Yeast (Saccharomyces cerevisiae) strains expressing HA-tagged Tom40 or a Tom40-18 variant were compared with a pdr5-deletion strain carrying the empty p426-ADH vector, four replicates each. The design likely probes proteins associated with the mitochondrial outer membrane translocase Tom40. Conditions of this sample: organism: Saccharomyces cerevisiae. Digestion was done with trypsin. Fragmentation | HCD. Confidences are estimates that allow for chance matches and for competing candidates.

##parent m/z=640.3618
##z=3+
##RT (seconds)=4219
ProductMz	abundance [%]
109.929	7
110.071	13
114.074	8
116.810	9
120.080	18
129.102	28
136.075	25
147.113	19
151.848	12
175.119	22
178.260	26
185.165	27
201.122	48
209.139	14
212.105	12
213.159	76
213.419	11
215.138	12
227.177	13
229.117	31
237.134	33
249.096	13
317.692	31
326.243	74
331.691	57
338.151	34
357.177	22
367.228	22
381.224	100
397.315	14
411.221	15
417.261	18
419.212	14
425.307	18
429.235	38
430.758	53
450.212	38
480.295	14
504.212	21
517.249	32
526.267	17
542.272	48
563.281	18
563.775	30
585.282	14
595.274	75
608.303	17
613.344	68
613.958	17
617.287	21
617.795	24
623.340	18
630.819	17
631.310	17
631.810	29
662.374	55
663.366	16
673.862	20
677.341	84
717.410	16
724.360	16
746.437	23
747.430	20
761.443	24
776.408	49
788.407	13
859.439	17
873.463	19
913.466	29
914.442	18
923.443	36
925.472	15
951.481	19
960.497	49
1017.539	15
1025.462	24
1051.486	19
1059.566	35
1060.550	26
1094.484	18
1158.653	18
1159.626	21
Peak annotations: 147.113 -> y1; 873.463 -> y8; 960.497 -> y9; 1059.566 -> y10; 201.122 -> b2; 662.374 -> b6; 331.691 -> b6 2+; 761.443 -> b7; 381.224 -> b7 2+; 430.758 -> b8 2+; 480.295 -> b9 2+; 673.862 -> b13 2+; 129.102 -> y1-H2O; 110.071 -> immonium H
Peptide candidates:
1. LSRPAHVVVSNGEVEVVK - 0.90
Mods: none | Elemental formula: C84H143N25O26 | Monoisotopic mass: 1918.0636 Da | Share of listed intensity explained: 24% | Bonds covered: 8 of 17 | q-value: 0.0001